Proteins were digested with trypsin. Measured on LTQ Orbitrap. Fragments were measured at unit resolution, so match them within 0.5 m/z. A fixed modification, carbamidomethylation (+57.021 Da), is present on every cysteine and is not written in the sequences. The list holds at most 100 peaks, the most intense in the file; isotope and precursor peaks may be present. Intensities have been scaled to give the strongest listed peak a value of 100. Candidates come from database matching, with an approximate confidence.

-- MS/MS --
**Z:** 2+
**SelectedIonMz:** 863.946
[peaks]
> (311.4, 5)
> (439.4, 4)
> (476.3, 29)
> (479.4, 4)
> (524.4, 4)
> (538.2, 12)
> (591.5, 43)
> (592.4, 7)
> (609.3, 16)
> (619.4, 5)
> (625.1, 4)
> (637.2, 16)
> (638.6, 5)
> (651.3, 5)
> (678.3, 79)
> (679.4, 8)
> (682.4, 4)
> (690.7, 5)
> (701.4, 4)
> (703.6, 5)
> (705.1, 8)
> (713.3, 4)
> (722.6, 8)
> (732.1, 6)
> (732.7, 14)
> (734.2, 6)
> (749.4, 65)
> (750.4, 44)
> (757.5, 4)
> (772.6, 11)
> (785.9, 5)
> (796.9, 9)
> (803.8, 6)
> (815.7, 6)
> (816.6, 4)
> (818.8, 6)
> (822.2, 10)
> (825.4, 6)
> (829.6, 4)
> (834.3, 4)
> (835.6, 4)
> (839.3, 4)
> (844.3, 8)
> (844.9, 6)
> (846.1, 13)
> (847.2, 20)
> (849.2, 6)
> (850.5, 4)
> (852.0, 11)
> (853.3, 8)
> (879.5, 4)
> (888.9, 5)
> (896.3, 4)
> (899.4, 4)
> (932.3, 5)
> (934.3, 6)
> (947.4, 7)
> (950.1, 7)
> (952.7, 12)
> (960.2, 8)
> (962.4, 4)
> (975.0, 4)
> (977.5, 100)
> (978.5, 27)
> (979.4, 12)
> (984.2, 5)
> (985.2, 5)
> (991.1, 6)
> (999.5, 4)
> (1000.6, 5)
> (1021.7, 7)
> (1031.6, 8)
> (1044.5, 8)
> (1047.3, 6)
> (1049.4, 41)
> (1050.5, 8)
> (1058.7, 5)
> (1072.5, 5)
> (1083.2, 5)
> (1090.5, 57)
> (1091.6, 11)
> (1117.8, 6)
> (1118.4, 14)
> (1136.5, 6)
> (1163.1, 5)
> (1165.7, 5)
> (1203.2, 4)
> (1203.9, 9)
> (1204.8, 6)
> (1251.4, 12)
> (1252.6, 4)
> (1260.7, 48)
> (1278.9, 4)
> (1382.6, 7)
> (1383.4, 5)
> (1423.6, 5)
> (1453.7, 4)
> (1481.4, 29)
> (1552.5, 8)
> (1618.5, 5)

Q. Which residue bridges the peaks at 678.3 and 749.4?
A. The gap equals 71.1 and corresponds to alanine (A), which has a residue mass of 71.0.

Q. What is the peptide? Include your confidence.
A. VGFYGLLDLASDMVAR
Estimated confidence: 99%

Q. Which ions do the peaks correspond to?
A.
977.5	y9
678.3	y6
749.4	y7
1090.5	y10
1260.7	y12
591.5	y5
1049.4	b10
476.3	y4
637.2	b6
609.3	a6
1118.4	b11-H2O
1251.4	b12
1091.6	y10 M+1
1203.9	y11
1050.5	b10 M+1
679.4	y6 M+1
1031.6	b10-H2O
592.4	y5 M+1
1382.6	b13
1136.5	b11
1204.8	y11 M+1
1423.6	y13
619.4	b6-H2O
1072.5	y10-H2O
1252.6	b12 M+1
1453.7	a14

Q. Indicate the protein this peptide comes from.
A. Os07g0625400 protein (Os07g0625400, A0A0P0X908), residues 151 to 166 (not unique: other genes encoding it, 1).

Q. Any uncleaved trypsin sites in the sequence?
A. None.